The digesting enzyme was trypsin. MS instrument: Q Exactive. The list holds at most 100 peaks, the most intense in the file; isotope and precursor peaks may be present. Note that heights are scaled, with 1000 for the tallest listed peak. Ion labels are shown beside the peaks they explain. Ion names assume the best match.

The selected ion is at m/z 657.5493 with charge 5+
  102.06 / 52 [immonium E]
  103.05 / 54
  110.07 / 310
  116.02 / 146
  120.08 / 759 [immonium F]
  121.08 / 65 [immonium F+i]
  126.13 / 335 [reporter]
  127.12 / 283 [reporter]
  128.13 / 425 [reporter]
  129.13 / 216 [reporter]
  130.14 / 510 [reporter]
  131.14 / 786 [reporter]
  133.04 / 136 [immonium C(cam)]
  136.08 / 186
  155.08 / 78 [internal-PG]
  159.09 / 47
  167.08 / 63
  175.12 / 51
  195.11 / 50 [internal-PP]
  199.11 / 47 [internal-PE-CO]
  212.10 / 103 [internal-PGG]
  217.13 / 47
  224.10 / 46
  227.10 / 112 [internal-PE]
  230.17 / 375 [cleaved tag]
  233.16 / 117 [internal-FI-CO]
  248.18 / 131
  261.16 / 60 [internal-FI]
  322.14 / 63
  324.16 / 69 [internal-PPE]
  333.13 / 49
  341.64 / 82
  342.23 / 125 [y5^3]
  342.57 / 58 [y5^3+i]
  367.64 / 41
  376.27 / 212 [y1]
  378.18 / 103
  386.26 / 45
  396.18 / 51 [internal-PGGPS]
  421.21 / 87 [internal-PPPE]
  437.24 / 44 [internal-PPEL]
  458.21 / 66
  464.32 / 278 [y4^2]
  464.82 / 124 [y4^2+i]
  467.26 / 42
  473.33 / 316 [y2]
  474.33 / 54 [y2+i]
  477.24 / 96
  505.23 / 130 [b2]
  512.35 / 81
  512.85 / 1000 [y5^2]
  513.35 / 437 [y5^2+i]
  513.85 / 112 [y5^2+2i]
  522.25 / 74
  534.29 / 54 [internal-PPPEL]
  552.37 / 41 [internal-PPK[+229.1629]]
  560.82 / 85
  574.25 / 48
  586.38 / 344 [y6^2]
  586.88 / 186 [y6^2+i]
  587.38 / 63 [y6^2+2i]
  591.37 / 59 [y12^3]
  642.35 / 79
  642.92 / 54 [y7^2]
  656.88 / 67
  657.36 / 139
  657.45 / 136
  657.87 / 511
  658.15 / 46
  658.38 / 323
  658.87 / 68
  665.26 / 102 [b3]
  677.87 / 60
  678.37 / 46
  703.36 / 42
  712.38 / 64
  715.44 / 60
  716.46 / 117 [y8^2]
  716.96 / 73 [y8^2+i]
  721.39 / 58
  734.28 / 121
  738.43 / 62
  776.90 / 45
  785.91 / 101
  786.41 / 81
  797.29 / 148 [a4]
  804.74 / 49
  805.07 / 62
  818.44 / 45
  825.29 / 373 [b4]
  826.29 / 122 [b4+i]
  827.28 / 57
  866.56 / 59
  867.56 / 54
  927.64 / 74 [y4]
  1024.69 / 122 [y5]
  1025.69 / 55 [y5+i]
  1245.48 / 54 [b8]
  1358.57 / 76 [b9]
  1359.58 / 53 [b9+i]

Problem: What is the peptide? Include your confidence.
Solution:
  [+229.1629]-C[+57.0215]DC[+57.0215]C[+57.0215]PPPELPGGPSVFIFPPK[+229.1629]PK[+229.1629]: 99%

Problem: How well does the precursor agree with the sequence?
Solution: Using the theoretical m/z of 657.5515, one obtains an error of -3.4 ppm.

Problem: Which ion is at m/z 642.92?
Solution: The ion observed at m/z 642.92 is y7^2. It represents the last 7 residues (IFPPKPK), charge 2+.